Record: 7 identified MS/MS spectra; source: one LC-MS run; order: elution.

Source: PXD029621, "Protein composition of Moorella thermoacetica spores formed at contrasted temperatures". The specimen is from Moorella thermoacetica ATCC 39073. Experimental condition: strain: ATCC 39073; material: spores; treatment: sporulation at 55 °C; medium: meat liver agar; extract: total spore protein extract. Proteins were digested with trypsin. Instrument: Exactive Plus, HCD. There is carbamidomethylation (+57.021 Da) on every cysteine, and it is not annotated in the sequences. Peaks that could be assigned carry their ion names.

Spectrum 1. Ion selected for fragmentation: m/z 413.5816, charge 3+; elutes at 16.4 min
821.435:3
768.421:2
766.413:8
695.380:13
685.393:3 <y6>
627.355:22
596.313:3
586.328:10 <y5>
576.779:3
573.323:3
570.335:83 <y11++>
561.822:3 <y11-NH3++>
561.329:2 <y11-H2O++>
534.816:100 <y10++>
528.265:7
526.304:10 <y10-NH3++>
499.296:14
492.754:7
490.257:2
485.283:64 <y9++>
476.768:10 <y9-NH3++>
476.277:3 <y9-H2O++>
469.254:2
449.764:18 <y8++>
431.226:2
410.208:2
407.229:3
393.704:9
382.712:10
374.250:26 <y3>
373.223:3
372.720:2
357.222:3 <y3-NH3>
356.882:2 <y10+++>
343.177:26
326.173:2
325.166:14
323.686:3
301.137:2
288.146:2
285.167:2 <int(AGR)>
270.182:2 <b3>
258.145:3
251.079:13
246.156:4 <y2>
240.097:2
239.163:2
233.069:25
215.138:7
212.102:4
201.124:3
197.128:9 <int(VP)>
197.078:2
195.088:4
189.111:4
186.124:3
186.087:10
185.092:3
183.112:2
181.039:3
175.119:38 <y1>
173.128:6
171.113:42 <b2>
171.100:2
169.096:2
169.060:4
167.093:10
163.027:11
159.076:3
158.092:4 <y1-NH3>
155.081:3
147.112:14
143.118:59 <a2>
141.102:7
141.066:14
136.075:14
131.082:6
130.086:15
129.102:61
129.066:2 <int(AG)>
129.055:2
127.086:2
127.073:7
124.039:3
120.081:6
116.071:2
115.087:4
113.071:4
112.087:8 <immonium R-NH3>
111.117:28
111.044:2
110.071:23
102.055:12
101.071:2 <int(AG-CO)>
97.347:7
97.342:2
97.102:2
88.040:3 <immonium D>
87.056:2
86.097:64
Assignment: VAVAGRVPDKAR (prob. 99%)

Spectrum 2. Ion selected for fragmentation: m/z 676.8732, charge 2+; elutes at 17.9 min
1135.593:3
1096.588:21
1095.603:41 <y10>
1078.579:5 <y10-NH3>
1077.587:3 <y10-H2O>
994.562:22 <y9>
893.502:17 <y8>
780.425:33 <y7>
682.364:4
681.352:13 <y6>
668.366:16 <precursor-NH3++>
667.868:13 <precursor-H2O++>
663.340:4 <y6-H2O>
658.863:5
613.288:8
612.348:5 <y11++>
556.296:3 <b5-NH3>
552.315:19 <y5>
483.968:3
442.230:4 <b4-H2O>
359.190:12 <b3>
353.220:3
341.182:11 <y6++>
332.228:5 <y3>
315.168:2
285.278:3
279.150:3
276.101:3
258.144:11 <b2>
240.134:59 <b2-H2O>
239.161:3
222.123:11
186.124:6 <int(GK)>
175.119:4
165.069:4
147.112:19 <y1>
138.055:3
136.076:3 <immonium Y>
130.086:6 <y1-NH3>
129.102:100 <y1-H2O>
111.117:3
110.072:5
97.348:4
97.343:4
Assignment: EKTTIVEGYGKK (prob. 99%)

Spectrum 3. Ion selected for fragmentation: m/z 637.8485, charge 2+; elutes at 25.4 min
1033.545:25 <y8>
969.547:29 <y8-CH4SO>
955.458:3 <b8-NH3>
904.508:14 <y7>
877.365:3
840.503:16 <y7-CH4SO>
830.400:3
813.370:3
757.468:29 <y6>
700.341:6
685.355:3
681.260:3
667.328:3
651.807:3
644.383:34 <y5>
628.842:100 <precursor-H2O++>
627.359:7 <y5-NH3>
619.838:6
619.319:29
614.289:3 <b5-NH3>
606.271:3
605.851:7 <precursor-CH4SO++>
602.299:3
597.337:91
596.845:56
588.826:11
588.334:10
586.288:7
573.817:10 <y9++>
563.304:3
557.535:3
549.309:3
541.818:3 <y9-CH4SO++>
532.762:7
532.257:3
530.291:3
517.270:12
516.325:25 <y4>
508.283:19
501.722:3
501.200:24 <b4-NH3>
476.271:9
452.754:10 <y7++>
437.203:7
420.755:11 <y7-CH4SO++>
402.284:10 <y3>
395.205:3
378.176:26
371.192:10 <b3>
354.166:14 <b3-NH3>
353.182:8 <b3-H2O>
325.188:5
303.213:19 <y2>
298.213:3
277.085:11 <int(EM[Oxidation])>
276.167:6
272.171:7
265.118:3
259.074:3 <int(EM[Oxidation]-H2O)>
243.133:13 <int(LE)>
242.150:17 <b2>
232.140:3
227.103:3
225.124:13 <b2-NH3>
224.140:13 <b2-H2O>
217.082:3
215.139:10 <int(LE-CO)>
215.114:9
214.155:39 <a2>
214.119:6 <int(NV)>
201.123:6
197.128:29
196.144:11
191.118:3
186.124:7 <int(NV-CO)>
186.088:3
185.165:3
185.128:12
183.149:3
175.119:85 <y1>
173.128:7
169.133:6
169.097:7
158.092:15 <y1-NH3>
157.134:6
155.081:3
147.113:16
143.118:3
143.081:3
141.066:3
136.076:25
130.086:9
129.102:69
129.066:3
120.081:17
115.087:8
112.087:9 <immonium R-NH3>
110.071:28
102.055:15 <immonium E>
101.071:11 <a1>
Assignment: QLEM[Oxidation]LQNVKR (prob. 99%)

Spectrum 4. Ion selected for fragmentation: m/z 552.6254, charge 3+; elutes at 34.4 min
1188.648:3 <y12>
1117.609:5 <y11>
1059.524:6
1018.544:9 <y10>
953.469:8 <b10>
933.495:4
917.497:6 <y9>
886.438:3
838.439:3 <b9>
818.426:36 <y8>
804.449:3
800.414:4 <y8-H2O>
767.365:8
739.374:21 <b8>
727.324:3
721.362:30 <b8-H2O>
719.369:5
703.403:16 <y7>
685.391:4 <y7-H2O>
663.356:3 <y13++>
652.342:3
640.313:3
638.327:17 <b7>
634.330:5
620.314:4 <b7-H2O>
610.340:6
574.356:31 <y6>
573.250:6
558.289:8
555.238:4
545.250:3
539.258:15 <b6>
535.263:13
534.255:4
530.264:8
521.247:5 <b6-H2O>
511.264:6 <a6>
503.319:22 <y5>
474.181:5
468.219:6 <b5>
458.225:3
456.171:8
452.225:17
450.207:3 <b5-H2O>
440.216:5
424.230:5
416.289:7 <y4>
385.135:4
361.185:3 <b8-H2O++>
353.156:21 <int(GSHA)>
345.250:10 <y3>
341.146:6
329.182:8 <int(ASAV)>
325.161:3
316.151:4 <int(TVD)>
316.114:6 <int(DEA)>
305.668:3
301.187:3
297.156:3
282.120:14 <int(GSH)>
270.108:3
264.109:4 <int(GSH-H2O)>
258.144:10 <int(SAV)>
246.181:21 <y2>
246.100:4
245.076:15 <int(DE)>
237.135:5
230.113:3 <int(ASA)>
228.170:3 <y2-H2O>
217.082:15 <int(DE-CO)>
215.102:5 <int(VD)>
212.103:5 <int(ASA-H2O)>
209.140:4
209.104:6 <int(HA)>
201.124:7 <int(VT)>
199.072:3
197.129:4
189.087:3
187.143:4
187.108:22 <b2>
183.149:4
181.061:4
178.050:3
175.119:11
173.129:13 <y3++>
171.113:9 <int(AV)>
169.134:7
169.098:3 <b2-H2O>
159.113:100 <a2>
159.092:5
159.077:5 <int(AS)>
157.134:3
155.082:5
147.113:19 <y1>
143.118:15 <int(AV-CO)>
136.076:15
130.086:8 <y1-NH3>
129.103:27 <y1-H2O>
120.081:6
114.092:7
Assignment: SVGSHAVTVDEASAVVK (prob. 99%)

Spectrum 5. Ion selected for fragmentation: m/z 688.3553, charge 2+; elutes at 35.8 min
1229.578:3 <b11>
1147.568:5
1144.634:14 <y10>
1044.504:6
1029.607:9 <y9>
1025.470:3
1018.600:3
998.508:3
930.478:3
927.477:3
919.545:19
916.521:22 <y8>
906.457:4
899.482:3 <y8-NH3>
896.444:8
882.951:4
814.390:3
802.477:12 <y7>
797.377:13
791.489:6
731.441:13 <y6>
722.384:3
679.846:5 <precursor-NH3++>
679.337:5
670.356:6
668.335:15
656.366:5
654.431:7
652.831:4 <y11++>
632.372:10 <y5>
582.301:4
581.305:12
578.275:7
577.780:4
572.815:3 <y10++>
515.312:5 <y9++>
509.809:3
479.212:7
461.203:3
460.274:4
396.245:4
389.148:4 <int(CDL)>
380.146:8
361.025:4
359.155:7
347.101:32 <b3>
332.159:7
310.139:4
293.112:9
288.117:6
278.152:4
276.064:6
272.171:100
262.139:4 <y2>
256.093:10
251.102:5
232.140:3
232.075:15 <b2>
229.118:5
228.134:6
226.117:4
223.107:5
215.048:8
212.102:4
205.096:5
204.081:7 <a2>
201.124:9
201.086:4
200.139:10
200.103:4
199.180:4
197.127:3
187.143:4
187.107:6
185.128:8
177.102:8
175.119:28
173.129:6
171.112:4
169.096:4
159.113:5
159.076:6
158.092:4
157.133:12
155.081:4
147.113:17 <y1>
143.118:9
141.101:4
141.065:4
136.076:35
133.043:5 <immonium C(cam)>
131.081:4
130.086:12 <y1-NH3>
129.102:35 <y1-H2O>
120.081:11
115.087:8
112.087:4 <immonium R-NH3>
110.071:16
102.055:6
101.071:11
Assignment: ACDLNAVTRLDK (prob. 99%)

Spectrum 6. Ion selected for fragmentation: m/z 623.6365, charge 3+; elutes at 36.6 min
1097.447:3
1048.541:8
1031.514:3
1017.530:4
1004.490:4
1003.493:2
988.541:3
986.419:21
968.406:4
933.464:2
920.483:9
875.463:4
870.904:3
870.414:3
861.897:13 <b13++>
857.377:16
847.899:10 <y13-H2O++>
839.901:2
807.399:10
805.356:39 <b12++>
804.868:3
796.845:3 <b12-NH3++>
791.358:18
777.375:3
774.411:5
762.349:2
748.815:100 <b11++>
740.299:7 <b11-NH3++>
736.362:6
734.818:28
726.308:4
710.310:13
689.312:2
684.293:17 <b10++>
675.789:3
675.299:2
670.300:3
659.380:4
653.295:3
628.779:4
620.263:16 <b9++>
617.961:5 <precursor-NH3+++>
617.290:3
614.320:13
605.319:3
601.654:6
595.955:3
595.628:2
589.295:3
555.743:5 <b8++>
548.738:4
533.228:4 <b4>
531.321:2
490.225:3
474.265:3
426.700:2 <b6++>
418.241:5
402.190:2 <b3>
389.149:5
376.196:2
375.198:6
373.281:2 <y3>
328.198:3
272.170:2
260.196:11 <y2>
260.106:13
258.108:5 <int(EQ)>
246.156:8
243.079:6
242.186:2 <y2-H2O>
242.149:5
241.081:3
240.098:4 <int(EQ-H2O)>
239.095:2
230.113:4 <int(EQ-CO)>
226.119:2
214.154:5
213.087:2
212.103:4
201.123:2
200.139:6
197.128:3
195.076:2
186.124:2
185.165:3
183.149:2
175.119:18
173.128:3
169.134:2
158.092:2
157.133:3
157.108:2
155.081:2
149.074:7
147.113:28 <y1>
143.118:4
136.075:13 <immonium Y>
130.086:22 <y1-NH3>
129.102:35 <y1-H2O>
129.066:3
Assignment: RMNMYREEEQEIIK (prob. 99%)

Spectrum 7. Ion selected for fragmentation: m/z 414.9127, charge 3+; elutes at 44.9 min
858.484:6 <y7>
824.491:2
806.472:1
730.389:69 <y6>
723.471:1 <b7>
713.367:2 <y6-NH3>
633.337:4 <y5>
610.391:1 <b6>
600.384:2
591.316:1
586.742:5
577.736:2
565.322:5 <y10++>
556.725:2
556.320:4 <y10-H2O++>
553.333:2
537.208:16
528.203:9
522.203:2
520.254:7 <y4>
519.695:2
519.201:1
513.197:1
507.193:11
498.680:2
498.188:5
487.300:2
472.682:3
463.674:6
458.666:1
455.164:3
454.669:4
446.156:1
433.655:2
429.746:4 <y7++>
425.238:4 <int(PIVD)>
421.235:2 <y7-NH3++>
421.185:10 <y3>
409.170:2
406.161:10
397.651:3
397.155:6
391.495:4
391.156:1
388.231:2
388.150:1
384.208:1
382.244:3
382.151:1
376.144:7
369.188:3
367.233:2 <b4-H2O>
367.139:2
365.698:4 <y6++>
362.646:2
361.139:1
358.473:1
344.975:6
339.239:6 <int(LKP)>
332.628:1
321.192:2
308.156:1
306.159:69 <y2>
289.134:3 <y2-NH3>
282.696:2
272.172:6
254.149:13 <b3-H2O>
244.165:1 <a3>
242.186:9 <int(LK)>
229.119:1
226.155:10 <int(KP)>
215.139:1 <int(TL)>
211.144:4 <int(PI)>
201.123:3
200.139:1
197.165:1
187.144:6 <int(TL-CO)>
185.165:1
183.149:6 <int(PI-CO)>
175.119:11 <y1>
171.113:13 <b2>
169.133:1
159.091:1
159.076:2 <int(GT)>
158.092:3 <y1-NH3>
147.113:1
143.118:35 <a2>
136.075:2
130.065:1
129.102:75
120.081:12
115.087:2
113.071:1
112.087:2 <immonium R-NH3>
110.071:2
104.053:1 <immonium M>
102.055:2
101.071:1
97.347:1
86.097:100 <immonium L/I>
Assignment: LGTLKPIVDMR (prob. 99%)